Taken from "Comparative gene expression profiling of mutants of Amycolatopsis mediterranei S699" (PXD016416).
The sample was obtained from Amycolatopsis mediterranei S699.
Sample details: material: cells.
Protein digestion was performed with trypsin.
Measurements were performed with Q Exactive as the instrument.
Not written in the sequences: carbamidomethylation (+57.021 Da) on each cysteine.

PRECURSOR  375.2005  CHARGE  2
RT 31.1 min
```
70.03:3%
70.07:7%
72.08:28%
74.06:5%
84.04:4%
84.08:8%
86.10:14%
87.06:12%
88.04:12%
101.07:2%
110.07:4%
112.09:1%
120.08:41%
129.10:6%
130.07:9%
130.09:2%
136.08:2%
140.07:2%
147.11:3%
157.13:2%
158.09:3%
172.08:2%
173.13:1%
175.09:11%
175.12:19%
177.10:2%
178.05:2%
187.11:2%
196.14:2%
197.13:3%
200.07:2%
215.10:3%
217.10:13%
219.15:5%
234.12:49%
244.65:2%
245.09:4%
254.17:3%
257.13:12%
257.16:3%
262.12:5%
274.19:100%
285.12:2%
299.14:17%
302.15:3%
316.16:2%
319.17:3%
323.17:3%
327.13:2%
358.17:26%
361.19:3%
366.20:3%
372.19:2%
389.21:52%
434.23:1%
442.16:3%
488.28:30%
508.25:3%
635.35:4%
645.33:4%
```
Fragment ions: imm E-18 at 84.04; imm L/I at 86.10; a2 at 101.07; imm R-17 at 112.09; imm F at 120.08; y1-17 at 158.09; y1 at 175.12; y3 at 361.19; parent-18^2 at 366.20; b4 at 389.21
Suggested sequence: GAFLEGR
Match confidence: 0.45
Lower-ranked matches: something else (0.55)
Observed mass: 748.386 Da